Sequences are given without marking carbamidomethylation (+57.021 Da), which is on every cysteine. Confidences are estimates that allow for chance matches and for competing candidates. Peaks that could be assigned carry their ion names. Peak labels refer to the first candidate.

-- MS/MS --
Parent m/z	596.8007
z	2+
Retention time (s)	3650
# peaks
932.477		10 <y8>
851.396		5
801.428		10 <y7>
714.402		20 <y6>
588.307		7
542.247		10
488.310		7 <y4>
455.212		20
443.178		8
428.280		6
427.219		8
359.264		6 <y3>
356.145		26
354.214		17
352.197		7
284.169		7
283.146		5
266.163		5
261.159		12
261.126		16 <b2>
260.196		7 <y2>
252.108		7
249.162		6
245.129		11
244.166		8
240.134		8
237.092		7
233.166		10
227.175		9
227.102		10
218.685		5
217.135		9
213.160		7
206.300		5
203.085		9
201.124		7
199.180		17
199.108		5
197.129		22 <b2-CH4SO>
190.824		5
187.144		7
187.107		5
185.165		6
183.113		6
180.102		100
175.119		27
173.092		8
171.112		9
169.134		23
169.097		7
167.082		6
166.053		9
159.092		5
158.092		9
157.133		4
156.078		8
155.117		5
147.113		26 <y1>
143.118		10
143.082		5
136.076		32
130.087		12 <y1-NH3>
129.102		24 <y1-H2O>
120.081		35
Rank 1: LM(+15.99)MSPEEVIK
Confidence: 0.90
Other candidates: nothing close
Chemical formula: C51H89N11O17S2 | Error: -0.9 ppm | Share of listed intensity explained: 21% | Bonds covered: 7 of 9 | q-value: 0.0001 | Source protein: Glutamate decarboxylase (gadB, B4EWN7) | Location: 182-191 | Taxon: Proteus mirabilis | Precursor neutral mass: 1191.587 Da | Residues the ladder does not order: L1-M2, P5-E6

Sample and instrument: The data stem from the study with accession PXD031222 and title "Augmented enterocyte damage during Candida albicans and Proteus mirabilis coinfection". Species in the dataset: Candida albicans and Proteus mirabilis HI4320. Pellets were bead-beaten in SDS lysis buffer; supernatants were concentrated on C4 SPE. Proteins were reduced, alkylated, acetone-precipitated and digested with trypsin/LysC. Nano-LC on a 50 cm C18 column, positive ESI, Q Exactive HF data-dependent Top15 HCD, label-free. Conditions of this sample: strain: HI4320; medium: KBM cell culture medium; treatment: none (unconditioned medium); time: 5 h. Proteolytic enzyme: trypsin. The instrument was Q Exactive HF.